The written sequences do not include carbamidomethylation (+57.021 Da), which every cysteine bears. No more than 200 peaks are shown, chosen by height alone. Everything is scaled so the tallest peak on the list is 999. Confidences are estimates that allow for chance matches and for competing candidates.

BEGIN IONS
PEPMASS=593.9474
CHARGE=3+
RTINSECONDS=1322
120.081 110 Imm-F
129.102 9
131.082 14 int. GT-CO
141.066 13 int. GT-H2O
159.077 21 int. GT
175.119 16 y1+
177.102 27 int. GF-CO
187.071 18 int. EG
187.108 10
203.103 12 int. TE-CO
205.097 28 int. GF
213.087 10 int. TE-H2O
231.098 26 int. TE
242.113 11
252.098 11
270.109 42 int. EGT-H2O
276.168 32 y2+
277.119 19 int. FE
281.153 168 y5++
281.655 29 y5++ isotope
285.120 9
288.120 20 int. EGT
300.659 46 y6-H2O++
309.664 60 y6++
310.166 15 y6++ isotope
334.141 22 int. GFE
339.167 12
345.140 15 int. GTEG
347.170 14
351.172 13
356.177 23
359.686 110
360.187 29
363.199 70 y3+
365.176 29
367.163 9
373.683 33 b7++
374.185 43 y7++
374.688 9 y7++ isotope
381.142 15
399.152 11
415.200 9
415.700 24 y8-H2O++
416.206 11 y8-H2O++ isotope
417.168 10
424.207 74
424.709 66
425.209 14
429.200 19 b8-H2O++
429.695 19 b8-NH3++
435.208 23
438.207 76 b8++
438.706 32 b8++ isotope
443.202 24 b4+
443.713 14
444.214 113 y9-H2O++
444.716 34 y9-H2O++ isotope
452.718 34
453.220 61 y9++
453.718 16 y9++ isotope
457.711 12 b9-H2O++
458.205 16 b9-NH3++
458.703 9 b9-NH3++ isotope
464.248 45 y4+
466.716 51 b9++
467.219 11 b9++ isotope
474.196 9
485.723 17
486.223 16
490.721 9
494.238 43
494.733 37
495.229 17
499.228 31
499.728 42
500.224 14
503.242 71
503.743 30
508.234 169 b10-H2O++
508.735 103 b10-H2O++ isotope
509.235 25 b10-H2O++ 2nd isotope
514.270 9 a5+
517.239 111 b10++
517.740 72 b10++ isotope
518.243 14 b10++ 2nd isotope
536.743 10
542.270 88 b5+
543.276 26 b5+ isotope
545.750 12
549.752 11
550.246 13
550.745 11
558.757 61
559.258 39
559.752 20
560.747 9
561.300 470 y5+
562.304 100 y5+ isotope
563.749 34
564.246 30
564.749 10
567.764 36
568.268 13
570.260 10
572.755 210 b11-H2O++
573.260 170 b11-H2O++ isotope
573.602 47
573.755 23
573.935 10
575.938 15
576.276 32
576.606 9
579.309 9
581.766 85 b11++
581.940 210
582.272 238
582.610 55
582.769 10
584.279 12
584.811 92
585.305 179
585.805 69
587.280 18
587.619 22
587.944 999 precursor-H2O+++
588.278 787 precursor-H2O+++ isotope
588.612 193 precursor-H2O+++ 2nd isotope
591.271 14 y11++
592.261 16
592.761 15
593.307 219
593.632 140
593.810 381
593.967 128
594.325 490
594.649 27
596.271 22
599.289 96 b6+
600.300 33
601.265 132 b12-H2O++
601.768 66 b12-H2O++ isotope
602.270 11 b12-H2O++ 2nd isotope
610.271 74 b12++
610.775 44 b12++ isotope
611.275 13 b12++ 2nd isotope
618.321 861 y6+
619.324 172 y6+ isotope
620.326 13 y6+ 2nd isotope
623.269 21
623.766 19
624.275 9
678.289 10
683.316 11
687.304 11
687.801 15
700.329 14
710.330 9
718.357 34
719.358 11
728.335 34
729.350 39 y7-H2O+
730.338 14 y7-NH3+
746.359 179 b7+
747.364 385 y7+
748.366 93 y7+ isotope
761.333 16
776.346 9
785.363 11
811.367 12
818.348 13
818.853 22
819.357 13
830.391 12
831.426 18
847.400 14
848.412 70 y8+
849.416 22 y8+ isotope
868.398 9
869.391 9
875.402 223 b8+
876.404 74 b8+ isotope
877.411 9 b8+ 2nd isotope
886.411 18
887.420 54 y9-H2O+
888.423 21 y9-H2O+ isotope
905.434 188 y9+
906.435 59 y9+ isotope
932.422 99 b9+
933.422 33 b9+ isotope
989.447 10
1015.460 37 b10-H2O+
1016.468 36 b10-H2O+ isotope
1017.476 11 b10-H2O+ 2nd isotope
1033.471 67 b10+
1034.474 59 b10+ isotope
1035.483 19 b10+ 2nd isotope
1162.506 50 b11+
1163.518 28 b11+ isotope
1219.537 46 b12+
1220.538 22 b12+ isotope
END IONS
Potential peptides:
1) GNRDVGFEGTEGPTSTR [0.99]
Precursor mass error: +1.1 ppm
Matched intensity: 68%
Order taken from the database: G1-D4

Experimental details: The sample: run type: standard. Fragmented by HCD. The sample consists of synthetic peptides.